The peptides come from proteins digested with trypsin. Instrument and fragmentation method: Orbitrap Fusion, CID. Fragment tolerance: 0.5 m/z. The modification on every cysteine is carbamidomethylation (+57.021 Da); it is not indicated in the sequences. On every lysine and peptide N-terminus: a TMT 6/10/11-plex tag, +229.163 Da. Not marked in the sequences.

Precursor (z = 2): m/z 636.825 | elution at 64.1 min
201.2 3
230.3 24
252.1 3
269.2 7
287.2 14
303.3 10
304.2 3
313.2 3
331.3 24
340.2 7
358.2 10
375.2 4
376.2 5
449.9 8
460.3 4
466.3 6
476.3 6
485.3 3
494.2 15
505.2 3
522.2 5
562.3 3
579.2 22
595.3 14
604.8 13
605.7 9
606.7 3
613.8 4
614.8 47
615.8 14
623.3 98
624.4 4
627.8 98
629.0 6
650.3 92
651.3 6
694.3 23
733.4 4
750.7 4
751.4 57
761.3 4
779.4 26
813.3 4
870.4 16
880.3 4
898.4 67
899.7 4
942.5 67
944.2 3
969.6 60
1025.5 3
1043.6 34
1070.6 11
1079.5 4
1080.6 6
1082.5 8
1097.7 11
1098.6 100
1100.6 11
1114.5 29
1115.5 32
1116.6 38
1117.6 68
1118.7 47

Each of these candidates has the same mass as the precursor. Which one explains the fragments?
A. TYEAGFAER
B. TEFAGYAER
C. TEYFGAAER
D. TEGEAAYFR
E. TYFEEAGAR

A. b and y ions matched: 15 for A, 11 for B, 12 for C, 7 for D and 8 for E.

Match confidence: secure
Peak annotations:
1098.6	b8
623.3	b3
627.8	precursor-H2O++
650.3	y6
942.5	y8
898.4	b6
969.6	b7
751.4	b5
779.4	y7
331.3	b1
694.3	b4
579.2	y5
870.4	a6
494.2	b2
287.2	y2-NH3
595.3	a3
303.3	a1
358.2	y3-NH3
466.3	a2
1080.6	b8-H2O
651.3	y6 M+1
476.3	b2-H2O
522.2	y4
624.4	b3 M+1
375.2	y3
733.4	b5-H2O
562.3	y5-NH3
505.2	y4-NH3
304.2	y2